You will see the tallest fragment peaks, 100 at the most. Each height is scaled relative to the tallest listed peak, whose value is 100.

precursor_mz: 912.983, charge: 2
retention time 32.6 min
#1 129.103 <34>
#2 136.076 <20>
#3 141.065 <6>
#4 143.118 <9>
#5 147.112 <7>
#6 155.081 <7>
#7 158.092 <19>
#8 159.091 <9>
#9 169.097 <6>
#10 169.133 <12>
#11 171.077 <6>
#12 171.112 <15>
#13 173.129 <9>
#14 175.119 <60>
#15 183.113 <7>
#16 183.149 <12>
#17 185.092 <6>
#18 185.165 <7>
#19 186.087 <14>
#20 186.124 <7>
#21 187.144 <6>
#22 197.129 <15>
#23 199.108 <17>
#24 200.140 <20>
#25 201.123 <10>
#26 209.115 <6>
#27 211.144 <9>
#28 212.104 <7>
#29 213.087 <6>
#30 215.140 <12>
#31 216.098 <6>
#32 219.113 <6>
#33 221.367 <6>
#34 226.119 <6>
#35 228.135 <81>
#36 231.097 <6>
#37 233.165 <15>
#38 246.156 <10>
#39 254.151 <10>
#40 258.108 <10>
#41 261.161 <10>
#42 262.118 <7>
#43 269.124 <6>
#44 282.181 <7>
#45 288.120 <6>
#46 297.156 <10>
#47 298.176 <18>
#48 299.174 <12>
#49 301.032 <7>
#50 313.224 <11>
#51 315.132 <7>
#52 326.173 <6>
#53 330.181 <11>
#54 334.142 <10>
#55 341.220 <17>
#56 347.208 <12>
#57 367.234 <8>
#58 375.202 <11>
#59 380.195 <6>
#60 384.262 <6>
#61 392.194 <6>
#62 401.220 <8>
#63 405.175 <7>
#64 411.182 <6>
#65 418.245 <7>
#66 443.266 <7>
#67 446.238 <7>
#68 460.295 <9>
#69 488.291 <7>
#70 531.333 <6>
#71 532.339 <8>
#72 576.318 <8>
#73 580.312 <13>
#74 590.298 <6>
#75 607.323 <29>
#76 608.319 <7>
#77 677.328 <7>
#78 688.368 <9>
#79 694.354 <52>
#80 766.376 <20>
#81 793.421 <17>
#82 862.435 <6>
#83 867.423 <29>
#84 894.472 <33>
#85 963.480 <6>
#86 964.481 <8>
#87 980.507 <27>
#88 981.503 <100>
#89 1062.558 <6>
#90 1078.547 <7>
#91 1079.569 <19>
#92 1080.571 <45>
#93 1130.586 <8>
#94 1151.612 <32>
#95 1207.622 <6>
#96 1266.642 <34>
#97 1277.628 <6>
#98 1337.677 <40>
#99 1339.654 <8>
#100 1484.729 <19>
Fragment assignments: 175.12 -> y(1); 246.16 -> y(2); 607.32 -> y(5); 694.35 -> y(6); 793.42 -> y(7); 894.47 -> y(8); 981.50 -> y(9); 1080.57 -> y(10); 1151.61 -> y(11); 1266.64 -> y(12); 1337.68 -> y(13); 1484.73 -> y(14); 228.14 -> b(3); 341.22 -> b(4); 488.29 -> b(5); 158.09 -> y(1)-NH3; 392.19 -> y(3)-NH3; 590.30 -> y(5)-NH3; 677.33 -> y(6)-NH3; 964.48 -> y(9)-NH3; 1062.56 -> y(10)-H2O; 200.14 -> a(3); 313.22 -> a(4); 460.30 -> a(5); 143.12 -> int(GI-CO); 171.11 -> int(GI); 173.13 -> int(TV-CO); 183.11 -> int(TV-H2O); 185.09 -> int(SP); 199.11 -> int(PT); 201.12 -> int(TV); 219.11 -> int(FA); 233.17 -> int(LF-CO); 258.11 -> int(ADA); 261.16 -> int(LF); 334.14 -> int(FAD); 405.18 -> int(FADA); 136.08 -> imm. Y
Peptide: GGILFADAVSTVSPTYAR (99%)
PTMs: none; Calculated mass: 1823.9418 Da; Explained intensity: 58%; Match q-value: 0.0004; Source protein: Glycogen synthase (glgA, A0A0K2GFS6); Protein positions: 220-237; Species: Nitrospira moscoviensis

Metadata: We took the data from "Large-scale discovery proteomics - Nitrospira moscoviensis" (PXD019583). The sample under study is from Nitrospira moscoviensis. The sample: strain: M-1; genome: NZ_CP011801.1; material: cells; medium: NOB mineral salts medium with nitrite; setting: membrane bioreactor, steady state; extract: membrane protein fraction (DDM solubilised). Digest: trypsin. Analysis was carried out on Q Exactive.